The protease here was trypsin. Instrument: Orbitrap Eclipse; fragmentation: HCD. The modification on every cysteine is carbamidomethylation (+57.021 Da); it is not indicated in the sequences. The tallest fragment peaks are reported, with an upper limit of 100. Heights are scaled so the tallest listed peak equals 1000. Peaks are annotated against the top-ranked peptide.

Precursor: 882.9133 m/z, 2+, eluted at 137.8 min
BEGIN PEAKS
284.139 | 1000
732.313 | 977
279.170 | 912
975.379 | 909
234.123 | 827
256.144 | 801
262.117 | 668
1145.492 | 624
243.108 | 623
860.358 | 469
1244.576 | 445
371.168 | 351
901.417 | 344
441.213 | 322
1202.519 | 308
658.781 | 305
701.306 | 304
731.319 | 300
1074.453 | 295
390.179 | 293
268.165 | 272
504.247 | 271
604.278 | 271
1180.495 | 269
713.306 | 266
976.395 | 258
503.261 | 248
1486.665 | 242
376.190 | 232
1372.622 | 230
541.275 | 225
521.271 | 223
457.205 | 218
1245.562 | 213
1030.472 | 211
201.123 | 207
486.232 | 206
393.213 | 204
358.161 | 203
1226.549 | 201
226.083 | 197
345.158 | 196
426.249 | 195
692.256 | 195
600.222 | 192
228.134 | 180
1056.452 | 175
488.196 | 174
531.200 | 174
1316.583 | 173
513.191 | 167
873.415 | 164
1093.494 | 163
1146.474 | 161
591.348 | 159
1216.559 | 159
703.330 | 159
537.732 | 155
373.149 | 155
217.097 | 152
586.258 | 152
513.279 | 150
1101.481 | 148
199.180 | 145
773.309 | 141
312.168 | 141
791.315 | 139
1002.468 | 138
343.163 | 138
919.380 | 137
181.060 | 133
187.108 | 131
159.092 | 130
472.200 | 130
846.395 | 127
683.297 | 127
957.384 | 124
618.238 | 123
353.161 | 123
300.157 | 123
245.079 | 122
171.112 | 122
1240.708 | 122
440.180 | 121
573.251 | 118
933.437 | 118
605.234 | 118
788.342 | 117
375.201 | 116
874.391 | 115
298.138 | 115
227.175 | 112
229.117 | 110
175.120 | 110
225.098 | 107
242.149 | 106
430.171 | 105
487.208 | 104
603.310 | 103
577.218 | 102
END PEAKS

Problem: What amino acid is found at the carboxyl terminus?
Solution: Residue: leucine or isoleucine (L/I).

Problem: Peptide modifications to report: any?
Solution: Negative.

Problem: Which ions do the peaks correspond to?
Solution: y2 279.170 | y3 393.213 | y4 521.271 | b2 171.112 | b3 268.165 | b5 541.275 | b6 701.306 | b7 788.342 | b8 901.417 | b9 1030.472 | b10 1145.492 | b11 1244.576 | b12 1372.622 | b13 1486.665 | y3-H2O 375.201 | y3-NH3 376.190 | y4-H2O 503.261 | y4-NH3 504.247 | y5-NH3 603.310 | y7-H2O 846.395 | b6-H2O 683.297 | b11-H2O 1226.549 | a5 513.279 | a9 1002.468 | a11 1216.559 | p-NH3++ 874.391 | int. DVQ 343.163 | int. PWS-H2O 353.161 | int. IED 358.161 | int. PWS 371.168 | int. QNF 390.179 | int. DVQN 457.205 | int. EDVQ 472.200 | int. PWSC 531.200 | int. PWSCSI 731.319 | imm. W 159.092

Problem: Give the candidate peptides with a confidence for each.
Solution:
1. GLPWSCSIEDVQNFL (secure, 99%)